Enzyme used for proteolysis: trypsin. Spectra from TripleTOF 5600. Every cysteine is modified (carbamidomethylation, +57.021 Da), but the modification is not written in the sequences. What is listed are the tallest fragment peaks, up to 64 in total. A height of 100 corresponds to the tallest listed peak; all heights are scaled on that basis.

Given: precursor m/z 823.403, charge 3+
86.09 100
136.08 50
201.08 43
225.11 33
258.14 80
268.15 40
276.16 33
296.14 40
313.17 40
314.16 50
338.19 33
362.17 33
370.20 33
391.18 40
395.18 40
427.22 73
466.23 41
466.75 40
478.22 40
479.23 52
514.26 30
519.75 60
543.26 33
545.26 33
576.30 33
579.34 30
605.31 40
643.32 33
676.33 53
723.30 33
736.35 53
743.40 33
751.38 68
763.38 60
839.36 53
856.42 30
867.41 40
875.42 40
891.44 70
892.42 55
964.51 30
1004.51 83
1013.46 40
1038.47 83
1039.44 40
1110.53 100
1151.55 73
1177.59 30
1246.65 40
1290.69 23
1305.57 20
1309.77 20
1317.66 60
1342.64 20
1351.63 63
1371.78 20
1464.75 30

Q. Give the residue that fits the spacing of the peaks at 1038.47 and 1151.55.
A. The two peaks differ by 113.08; this matches leucine or isoleucine (L/I), residue mass 113.08.

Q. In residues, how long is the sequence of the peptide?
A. Its length is 21 residues.

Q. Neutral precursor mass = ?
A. Evaluating 3 × (m/z − 1.00728) gives 2467.187 Da.

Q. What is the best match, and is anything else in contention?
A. ESVAHWEAQIAEIIQWVSDEK (confident, 99%)

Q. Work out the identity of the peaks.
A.
* 276.16 = y2
* 391.18 = y3
* 478.22 = y4
* 763.38 = y6
* 891.44 = y7
* 1004.51 = y8
* 1246.65 = y10
* 1317.66 = y11
* 839.36 = b7
* 1038.47 = b9
* 1151.55 = b10
* 1351.63 = b12
* 676.33 = b12++
* 1464.75 = b13
* 258.14 = y2-H2O
* 892.42 = b8-H2O
* 395.18 = int AHW
* 86.09 = Imm-L/I

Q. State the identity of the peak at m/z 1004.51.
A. m/z 1004.51 is y8: the last 8 residues (IQWVSDEK), charge 1+.

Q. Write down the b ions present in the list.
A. b7, b9, b10, b12 and b13.

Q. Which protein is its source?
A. Serine/threonine-protein kinase MRCK beta (CDC42BPB, Q9Y5S2), residues 809 to 829.

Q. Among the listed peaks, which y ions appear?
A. y2, y3, y4, y6, y7, y8, y10 and y11.